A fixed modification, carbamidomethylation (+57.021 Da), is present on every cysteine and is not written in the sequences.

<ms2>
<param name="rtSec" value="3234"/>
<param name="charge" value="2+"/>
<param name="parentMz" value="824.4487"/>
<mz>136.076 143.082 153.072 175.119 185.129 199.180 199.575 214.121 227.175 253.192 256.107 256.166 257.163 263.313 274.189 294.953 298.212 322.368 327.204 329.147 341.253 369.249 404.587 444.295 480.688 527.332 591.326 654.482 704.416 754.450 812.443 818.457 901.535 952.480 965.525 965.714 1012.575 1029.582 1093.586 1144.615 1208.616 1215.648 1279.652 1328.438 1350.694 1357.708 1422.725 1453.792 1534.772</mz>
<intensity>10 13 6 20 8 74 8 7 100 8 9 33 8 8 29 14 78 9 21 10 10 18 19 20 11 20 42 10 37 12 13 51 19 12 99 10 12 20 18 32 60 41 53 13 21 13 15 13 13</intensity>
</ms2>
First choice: LLAAADQFNIM[Oxidation]GIVR
Probability correct: 99%
Mods: oxidation on M11
Mass error: +0.9 ppm
Matched intensity: 81%
From protein: Kelch-like protein 10 (KLHL10, Q6JEL2)
Position in protein: 112-126
Organism: Homo sapiens
Precursor neutral mass: 1646.883 Da
Peaks accounted for: 175.119 is y1; 274.189 is y2; 444.295 is y4; 591.326 is y5; 704.416 is y6; 818.457 is y7; 965.525 is y8; 1093.586 is y9; 1208.616 is y10; 1279.652 is y11; 1350.694 is y12; 227.175 is b2; 298.212 is b3; 369.249 is b4; 257.163 is y2-NH3; 527.332 is y5-CH4SO; 1029.582 is y9-CH4SO; 1144.615 is y10-CH4SO; 1215.648 is y11-CH4SO; 812.443 is b8-H2O; 1357.708 is b13-NH3; 199.180 is a2; 341.253 is a4; 143.082 is internal AA; 185.129 is internal LA; 214.121 is internal AAA; 256.166 is internal LAA; 327.204 is internal LAAA; 329.147 is internal AAAD

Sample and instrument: Organism of origin: Homo sapiens. Protease: trypsin. Precursor fragmentation: HCD.